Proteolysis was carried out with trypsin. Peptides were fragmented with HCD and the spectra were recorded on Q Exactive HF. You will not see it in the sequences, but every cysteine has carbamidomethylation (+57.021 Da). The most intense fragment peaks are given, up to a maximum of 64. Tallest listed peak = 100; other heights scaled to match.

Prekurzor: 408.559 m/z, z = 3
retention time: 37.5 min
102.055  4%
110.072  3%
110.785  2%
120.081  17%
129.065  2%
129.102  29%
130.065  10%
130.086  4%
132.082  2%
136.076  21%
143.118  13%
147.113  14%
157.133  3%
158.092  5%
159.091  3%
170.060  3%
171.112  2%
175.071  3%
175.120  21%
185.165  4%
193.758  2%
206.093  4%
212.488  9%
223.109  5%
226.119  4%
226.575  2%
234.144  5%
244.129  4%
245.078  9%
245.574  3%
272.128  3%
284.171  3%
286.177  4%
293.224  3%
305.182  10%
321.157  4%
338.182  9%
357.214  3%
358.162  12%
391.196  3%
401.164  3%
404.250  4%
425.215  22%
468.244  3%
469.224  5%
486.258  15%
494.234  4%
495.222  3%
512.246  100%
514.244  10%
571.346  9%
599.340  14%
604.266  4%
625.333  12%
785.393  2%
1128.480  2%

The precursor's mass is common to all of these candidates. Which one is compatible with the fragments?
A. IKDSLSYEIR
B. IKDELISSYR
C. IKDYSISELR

B, namely IKDELISSYR.

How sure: 98%
Fragment annotation: imm E = 102.055; imm Y = 136.076; y1-NH3 = 158.092; internal SS = 175.071; y1 = 175.120; internal KD = 244.129; internal DE = 245.078; y2-NH3 = 321.157; y2 = 338.182; b3 = 357.214; internal DEL = 358.162; y3 = 425.215; b4-H2O = 468.244; b4 = 486.258; y4-H2O = 494.234; y4-NH3 = 495.222; y4 = 512.246; a5 = 571.346; b5 = 599.340; y5 = 625.333